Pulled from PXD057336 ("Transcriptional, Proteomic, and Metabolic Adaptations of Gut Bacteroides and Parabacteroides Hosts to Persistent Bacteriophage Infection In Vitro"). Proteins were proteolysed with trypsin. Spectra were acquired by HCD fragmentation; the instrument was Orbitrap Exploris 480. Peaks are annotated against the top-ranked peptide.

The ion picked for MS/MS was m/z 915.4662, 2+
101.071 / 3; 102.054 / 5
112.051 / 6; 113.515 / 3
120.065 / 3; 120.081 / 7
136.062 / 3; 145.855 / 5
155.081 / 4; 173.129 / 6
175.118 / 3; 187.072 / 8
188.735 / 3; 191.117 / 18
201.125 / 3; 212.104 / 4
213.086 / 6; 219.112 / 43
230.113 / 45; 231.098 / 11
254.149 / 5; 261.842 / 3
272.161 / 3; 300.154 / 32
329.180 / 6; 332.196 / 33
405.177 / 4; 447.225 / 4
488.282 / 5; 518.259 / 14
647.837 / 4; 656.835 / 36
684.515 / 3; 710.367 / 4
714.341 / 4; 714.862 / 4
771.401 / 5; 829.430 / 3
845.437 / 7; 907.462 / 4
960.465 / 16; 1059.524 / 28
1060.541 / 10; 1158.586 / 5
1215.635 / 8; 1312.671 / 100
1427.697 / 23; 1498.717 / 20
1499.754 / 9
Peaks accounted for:
ion	m/z
Imm-E	102.054
Imm-F	120.081
PG internal	155.081
y1	175.118
AD internal	187.072
a2	191.117
DP internal	213.086
b2	219.112
PGV internal	254.149
IAD internal	300.154
b3	332.196
FIAD internal	447.225
y4	488.282
b5	518.259
y12-18(2+)	647.837
y12(2+)	656.835
y13(2+)	714.341
b8	771.401
y7	845.437
y8	960.465
y9	1059.524
y10	1158.586
y11	1215.635
y12	1312.671
y13	1427.697
y14	1498.717
Best match: AFIADPGVVDELDEIAR
Match confidence: 99%
Other candidates: -
PTMs: none
Monoisotopic mass: 1828.9207 Da
Precursor error: -1.6 ppm
Matched intensity: 75%
Bond coverage: 11 of 16
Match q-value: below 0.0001
Order taken from the database: A1-F2, E11-D13, E14-A16